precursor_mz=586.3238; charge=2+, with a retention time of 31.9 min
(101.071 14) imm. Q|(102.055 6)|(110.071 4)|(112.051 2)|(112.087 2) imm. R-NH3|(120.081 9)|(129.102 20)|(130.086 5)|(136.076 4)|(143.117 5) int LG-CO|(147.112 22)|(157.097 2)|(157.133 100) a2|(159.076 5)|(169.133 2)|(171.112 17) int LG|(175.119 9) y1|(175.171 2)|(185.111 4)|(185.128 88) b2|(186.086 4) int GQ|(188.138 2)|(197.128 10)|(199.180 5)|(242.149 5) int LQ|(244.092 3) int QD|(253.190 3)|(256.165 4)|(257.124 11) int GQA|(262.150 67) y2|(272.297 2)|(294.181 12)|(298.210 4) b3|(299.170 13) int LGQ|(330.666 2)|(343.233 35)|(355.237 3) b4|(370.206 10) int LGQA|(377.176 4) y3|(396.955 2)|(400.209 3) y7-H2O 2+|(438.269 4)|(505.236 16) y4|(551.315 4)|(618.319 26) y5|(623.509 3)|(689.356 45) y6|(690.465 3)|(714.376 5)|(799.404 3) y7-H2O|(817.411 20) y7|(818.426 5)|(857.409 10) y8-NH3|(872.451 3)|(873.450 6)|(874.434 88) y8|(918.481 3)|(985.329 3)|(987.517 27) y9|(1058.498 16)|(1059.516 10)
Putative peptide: ALLGQALQDSR 99%
Mods: none; Formula: C49H86N16O17; Calculated mass: 1170.6357 Da; Precursor error: -2.2 ppm; Intensity explained: 72%; From protein: Thioredoxin reductase 1, cytoplasmic (TXNRD1, Q16881); Location: 224-234; Residues the ladder does not order: A1-L2

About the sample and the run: The sample analysed here came from Homo sapiens. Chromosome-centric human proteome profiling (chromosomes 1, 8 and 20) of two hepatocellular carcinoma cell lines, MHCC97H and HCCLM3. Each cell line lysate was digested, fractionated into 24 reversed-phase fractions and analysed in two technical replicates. Sample conditions: run type: fraction series; strain: HCCLM3; material: cells; health: hepatocellular carcinoma; method: Q Exactive, data-dependent LC-MS/MS. For these spectra the fragmentation method was HCD.